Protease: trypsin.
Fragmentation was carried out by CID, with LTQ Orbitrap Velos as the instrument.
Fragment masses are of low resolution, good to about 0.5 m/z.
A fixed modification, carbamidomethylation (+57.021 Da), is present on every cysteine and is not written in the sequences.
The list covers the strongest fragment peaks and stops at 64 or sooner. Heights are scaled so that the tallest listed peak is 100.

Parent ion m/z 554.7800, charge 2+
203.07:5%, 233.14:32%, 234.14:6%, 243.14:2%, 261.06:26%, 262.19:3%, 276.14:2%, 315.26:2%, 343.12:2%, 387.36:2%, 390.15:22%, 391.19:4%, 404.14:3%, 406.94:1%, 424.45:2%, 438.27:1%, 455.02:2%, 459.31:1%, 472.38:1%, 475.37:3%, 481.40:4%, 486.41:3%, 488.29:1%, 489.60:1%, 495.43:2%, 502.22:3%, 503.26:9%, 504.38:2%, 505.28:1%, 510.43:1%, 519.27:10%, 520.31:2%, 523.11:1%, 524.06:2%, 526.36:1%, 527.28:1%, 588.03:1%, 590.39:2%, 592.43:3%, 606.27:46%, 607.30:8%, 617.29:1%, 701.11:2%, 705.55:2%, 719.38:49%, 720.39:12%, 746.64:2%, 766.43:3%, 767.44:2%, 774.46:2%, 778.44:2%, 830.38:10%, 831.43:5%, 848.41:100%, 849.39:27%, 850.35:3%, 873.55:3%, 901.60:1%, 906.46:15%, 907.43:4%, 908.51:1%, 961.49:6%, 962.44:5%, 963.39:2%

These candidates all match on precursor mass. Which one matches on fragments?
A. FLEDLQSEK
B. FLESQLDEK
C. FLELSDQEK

Choice C, FLELSDQEK.

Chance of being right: 99%
Fragment annotation: 404.14 y3, 519.27 y4, 606.27 y5, 719.38 y6, 848.41 y7, 961.49 y8, 481.40 y8²⁺, 261.06 b2, 390.15 b3, 503.26 b4, 590.39 b5, 962.44 b8, 502.22 y4-NH3, 830.38 y7-H2O, 243.14 b2-H2O, 233.14 a2, 475.37 a4, 391.19 b3 M+1, 504.38 b4 M+1, 520.31 y4 M+1, 607.30 y5 M+1, 720.39 y6 M+1, 849.39 y7 M+1, 963.39 b8 M+1